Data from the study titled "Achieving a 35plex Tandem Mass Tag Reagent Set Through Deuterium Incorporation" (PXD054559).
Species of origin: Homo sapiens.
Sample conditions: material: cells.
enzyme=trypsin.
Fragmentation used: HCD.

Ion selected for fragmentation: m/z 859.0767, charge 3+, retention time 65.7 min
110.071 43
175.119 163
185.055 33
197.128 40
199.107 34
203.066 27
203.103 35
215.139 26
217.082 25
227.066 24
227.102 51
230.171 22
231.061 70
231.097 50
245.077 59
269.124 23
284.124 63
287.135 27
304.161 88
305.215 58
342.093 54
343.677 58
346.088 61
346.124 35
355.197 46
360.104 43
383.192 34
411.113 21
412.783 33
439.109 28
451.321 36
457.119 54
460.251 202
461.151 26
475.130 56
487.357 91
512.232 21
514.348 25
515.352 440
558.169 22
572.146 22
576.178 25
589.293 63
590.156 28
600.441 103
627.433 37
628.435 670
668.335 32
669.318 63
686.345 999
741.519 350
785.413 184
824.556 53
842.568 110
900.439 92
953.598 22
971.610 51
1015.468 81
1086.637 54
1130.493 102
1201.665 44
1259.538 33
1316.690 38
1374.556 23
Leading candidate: [TMTpro]-PLILTEDDDEDDDVPEGVER - 99%
PTMs: a TMTpro tag on the N-terminus
Formula: C102[13C]7H172N24[15N]2O45
Calculated monoisotopic mass: 2574.2145 Da
Error: -2.4 ppm
Share of listed intensity explained: 91%
Bond coverage: 17 of 19
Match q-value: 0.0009
Protein match: Tubulin-specific chaperone D (TBCD, Q9BTW9)
Measured neutral mass: 2574.208 Da
Labelled peaks: 686.345 (y6) | 628.435 (b3) | 515.352 (b2) | 741.519 (b4) | 460.251 (y4) | 785.413 (y7) | 175.119 (y1) | 842.568 (b5) | 600.441 (a3) | 1130.493 (y10) | 900.439 (y8) | 487.357 (a2) | 304.161 (y2) | 1015.468 (y9) | 231.061 (DD internal) | 284.124 (PEG internal) | 589.293 (y5) | 669.318 (y6-NH3) | 346.088 (DDD internal) | 245.077 (ED internal) | 305.215 (tag ion) | 343.677 (y6^2) | 475.130 (EDDD internal) | 342.093 (EDD-H2O internal) | 1086.637 (b7) | 824.556 (b5-H2O) | 971.610 (b6) | 227.102 (PE internal) | 231.097 (TE internal) | 1201.665 (b8) | 360.104 (EDD internal) | 197.128 (VP internal) | 1316.690 (b9) | 203.103 (TE-CO internal) | 346.124 (TED internal) | 383.192 (VPEG internal) | 199.107 (PE-CO internal) | 1259.538 (y11) | 668.335 (y6-H2O) | 287.135 (y2-NH3) | 203.066 (DD-CO internal) | 461.151 (TEDD internal) | 215.139 (LT internal) | 217.082 (ED-CO internal) | 227.066 (ED-H2O internal) | 1374.556 (y12) | 953.598 (b6-H2O) | 512.232 (PEGVE internal)